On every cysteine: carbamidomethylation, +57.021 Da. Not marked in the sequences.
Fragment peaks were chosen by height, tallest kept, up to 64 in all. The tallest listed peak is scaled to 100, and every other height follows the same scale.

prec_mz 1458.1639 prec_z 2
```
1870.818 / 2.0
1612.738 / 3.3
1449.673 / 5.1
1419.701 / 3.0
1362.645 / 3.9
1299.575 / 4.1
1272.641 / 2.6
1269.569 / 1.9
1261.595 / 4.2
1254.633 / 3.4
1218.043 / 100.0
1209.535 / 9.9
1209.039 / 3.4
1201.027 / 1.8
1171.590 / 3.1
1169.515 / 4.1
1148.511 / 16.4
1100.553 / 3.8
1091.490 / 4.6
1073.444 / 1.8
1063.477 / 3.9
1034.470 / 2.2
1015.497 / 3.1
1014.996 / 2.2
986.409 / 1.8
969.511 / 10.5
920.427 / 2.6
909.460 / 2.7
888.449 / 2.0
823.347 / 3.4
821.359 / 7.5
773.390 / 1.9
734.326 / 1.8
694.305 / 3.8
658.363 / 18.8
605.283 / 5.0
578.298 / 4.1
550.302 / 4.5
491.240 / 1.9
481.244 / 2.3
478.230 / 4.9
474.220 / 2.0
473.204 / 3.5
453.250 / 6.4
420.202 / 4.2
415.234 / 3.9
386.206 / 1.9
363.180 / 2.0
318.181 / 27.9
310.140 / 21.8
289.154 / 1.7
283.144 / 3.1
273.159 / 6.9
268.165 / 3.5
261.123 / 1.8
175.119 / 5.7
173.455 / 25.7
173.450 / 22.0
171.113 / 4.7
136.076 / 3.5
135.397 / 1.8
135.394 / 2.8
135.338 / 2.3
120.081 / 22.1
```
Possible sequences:
1. GLFYPPDPASEEYSTIGGNVSENAGGMR (weak, 50%)
2. GLFYPPDPASEEYSTLGGNVSENAGGMR (weak, 50%)
Fragment matches (best match):
mz,ion
120.08,immonium F
136.08,immonium Y
171.11,b2
175.12,y1
261.12,internal YP
310.14,internal PPD
318.18,b3
363.18,y3
420.20,y4
453.25,a4
473.20,internal YPPD
478.23,internal PPDPA
481.24,b4
491.24,y5
550.30,a5
578.30,b5
605.28,y6
734.33,y7
821.36,y8
920.43,y9
1034.47,y10
1063.48,y21^2
1091.49,y11
1148.51,y12
1169.52,y23^2
1209.04,y24-H2O^2
1209.54,y24-NH3^2
1218.04,y24^2
1261.60,y13
1299.58,y25^2
1362.65,y14
1449.67,y15
1612.74,y16
1870.82,y18

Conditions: The study's record names Sulfurospirillum multivorans and Sulfurospirillum cavolei NBRC 109482. Conditions of this sample: material: cells; extract: crude extract, short SDS gel cleanup. The peptides come from proteins digested with trypsin. The mass spectrometer used was Orbitrap Fusion, with HCD as the fragmentation method.